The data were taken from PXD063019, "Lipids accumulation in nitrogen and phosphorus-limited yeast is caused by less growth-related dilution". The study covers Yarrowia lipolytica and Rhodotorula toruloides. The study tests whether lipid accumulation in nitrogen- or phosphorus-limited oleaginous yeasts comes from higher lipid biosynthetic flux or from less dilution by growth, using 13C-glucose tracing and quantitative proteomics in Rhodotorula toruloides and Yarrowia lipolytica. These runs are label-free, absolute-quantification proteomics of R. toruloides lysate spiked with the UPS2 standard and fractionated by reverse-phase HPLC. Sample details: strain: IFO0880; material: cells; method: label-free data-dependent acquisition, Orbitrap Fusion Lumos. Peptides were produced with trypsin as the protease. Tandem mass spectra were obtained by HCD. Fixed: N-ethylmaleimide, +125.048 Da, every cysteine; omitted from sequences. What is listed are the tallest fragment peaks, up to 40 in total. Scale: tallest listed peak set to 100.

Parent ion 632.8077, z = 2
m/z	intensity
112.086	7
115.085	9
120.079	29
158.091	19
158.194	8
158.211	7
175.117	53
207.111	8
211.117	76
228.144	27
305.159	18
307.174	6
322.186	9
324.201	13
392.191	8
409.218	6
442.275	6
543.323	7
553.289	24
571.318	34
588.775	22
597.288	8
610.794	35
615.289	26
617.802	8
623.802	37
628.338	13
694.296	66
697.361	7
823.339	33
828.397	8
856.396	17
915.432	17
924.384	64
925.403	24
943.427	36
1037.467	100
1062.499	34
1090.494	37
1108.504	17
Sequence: ARLTEGCSFR
Chance of being right: 99%
Modified residues: only the fixed ones
Precursor mass error: -1.7 ppm
Explained intensity: 82%
Bond coverage: 9 of 9
Measured neutral mass: 1263.601 Da
Identified fragments:
y(8) 1037.467
b(2)-17 211.117
y(5) 694.296
y(7) 924.384
y(1) 175.117
b(9) 1090.494
prec-18^2 623.802
b(8) 943.427
b(5) 571.318
a(9) 1062.499
y(6) 823.339
F immonium 120.079
b(2) 228.144
y(9)-17^2 588.775
y(1)-17 158.091
y(2)-17 305.159
b(7) 856.396
a(8) 915.432
b(6) 628.338
b(3)-17 324.201
y(2) 322.186
a(7) 828.397
y(9)^2 597.288
y(3)-17 392.191
a(5) 543.323
R-17 immonium 112.086
y(3) 409.218
b(4) 442.275